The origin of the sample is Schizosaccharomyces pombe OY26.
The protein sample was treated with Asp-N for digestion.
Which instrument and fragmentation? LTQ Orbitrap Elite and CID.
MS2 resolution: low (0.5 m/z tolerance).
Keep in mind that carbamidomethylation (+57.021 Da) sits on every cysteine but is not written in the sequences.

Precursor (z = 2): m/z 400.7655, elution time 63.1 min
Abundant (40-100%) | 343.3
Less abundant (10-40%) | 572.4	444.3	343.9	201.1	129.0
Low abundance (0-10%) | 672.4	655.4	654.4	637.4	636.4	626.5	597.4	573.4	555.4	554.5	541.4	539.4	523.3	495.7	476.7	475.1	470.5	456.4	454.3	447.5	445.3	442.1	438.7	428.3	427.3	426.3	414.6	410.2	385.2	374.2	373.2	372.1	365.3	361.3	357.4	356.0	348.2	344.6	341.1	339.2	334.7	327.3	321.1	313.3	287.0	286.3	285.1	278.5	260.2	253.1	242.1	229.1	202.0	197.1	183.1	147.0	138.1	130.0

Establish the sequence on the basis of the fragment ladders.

The precursor at m/z 400.7655, charge 2+, has a neutral mass of 799.516 Da.

With water plus a proton (19.018) as the starting point, the y ladder from the C-terminus reads:
y1 147.0: +128.0 = K/Q
y2 260.2: +113.2 = L/I
y3 373.2: +113.0 = L/I
y4 444.3: +71.1 = A
y5 572.4: +128.1 = K/Q
Spacing between the final y ion and MH+: 228.1 = a gap that fits D + L/I, or E + V, or M + P, or N + N (order open)

b ladder, starting at 1.007 for a proton, read from the N-terminus:
b2 229.1: +228.1 = a gap that fits D + L/I, or E + V, or M + P, or N + N (order open)
b4 428.3: +199.2 = a gap that fits A + K/Q (order open)
b5 541.4: +113.1 = L/I
b6 654.4: +113.0 = L/I
Between the last b ion and the whole peptide (MH+ - H2O): 128.1 = K/Q

Result: <228.1>(K/Q)ALL(K/Q), incomplete where a mass is shown. I and L are not distinguished.

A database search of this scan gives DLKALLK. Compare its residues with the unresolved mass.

228.1 = DL (calculated 228.111)
Calculated mass 799.517 Da; observed 799.516 Da.

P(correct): 99%
Peak identities:
- y_1-H2O, 129.0
- y_1, 147.0
- a_2, 201.1
- b_2, 229.1
- y_2-H2O, 242.1
- y_2, 260.2
- y_6++, 343.3
- y_3, 373.2
- y_3 isotope, 374.2
- y_4-H2O, 426.3
- b_4, 428.3
- y_4, 444.3
- y_4 isotope, 445.3
- b_5, 541.4
- y_5-H2O, 554.5
- y_5, 572.4
- y_5 isotope, 573.4
- b_6, 654.4
- b_6 isotope, 655.4